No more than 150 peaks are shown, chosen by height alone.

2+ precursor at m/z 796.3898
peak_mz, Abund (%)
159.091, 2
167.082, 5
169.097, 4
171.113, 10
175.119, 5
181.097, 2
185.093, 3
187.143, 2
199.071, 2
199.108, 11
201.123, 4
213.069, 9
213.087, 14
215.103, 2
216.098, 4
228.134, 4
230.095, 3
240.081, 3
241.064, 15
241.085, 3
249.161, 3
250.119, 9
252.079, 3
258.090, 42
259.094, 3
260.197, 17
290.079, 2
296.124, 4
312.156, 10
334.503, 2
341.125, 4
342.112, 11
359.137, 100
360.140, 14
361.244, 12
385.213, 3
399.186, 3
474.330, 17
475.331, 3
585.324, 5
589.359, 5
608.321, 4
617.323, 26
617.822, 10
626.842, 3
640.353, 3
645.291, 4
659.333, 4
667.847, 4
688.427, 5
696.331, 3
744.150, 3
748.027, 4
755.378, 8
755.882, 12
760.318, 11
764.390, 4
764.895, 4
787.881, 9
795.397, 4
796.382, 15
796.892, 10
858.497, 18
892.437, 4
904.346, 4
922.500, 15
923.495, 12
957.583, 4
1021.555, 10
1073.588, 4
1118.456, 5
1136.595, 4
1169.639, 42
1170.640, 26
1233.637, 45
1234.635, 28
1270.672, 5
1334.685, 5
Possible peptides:
  C[Carbamidomethyl]PTPDVSM[Oxidation]VDLTIK (confidence 0.99)
Modified residues: carbamidomethylation on C1 and oxidation on M8
Chemical formula: C67H114N16O24S2
Explained intensity: 75%
Bond coverage: 10 of 13
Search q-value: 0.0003
Order not shown by the fragments: C1-P2, S7-M8, I13-K14
Identified fragments:
internal PT-CO 171.113
internal PT-H2O 181.097
internal PD-CO 185.093
internal PT 199.108
internal PD 213.087
internal DV 215.103
a2 230.095
b2-H2O 240.081
b2 258.090
b2+i 259.094
y2 260.197
internal PDV 312.156
b3-H2O 341.125
b3 359.137
b3+i 360.140
y3 361.244
internal PDVS 399.186
y4 474.330
y4+i 475.331
y11-CH4SO²⁺ 585.324
y5 589.359
y11-H2O²⁺ 608.321
y11²⁺ 617.323
y11²⁺+i 617.822
internal PDVSM[Oxidation]V 645.291
y12-NH3²⁺ 659.333
y12²⁺ 667.847
y6 688.427
prec-CH4SO²⁺ 764.390
prec-CH4SO²⁺+i 764.895
prec-NH3²⁺ 787.881
y8-CH4SO 858.497
b8 904.346
y8 922.500
y8+i 923.495
y9 1021.555
b10 1118.456
y10 1136.595
y11-CH4SO 1169.639
y11-CH4SO+i 1170.640
y11 1233.637
y11+i 1234.635
y12 1334.685

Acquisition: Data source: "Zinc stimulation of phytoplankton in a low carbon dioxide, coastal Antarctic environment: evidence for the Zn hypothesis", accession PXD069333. The sample: organism: marine phytoplankton community (marine metagenome); material: seawater particulate biomass on GFF filter; setting: coastal Antarctic surface ocean, shipboard incubation; treatment: unamended control. Proteolysis was carried out with trypsin. Source instrument: Orbitrap Fusion.